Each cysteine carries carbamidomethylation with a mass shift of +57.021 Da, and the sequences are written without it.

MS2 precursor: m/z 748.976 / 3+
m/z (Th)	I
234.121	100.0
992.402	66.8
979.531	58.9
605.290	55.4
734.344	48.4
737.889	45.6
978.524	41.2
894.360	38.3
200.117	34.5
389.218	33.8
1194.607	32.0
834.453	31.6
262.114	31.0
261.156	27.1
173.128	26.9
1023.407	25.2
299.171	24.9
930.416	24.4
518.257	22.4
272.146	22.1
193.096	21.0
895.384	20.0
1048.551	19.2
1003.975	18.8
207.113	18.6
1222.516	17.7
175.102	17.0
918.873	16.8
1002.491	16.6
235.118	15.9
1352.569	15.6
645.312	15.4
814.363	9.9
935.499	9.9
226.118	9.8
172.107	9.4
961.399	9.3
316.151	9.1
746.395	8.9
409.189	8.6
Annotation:
m/z 261.156: y2
m/z 389.218: y4
m/z 518.257: y5
m/z 605.290: y6
m/z 734.344: y7
m/z 894.360: y8
m/z 1023.407: y9
m/z 918.873: y15++
m/z 992.402: y16++
m/z 409.189: b3
m/z 930.416: b7
m/z 1222.516: b9
m/z 234.121: a2
Putative peptide: NFFSRYDYEECESEGANK
Reliability: 99%
Modifications: only the fixed ones
Elemental formula: C96H133N25O36S
Intensity explained: 45%
Cleavages seen: 10 of 17
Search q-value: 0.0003
Precursor neutral mass: 2243.906 Da
Order taken from the database: N1-F2, S4-D7, Y8-E9, G15-A16, N17-K18

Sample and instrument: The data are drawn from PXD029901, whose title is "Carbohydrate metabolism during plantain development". Biological source: Musa AAB Group. The sample: material: fruit pulp; extract: phenol extraction, ammonium acetate precipitation, tryptic digest. Cleaved with trypsin. MS/MS acquired on Q Exactive.